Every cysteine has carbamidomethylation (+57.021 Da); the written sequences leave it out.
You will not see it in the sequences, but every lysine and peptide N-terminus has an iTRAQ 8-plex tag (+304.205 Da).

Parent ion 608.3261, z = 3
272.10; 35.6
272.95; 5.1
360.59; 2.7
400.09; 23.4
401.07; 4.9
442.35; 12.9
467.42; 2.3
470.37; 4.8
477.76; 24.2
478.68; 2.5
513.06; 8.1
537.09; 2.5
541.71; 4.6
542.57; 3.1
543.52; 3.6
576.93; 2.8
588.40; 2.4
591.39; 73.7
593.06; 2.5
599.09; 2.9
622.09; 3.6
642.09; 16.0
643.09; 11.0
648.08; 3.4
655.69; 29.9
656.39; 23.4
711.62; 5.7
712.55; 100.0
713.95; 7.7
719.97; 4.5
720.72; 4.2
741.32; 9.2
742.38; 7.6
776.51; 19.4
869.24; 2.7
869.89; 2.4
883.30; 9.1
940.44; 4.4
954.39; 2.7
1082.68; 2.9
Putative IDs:
* SADAAYAQVEIQPR (confident, 99%)
Modifications: only the fixed ones
Monoisotopic mass: 1821.9528 Da
Precursor mass error: +2.0 ppm
Bond coverage: 7 of 13
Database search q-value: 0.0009
Source protein: Fatty acid synthase subunit alpha (FAS2, P19097)
Protein positions: 972-985
Taxon: Saccharomyces cerevisiae
Peak annotations: y2 272.10, y3 400.09, y4 513.06, y5 642.09, y6 741.32, y7 869.24, y8 940.44, b6 883.30, b6²⁺ 442.35, b7 954.39, b7²⁺ 477.76, b8²⁺ 541.71, b9²⁺ 591.39, b10²⁺ 655.69, b11²⁺ 712.55, b12²⁺ 776.51, y3+i 401.07

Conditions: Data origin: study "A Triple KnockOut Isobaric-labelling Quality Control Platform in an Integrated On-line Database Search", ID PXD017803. Sample species: Saccharomyces cerevisiae. Enzymatic digestion was performed using trypsin. Tandem mass spectra were obtained by CID. MS2 resolution: low (0.5 m/z tolerance).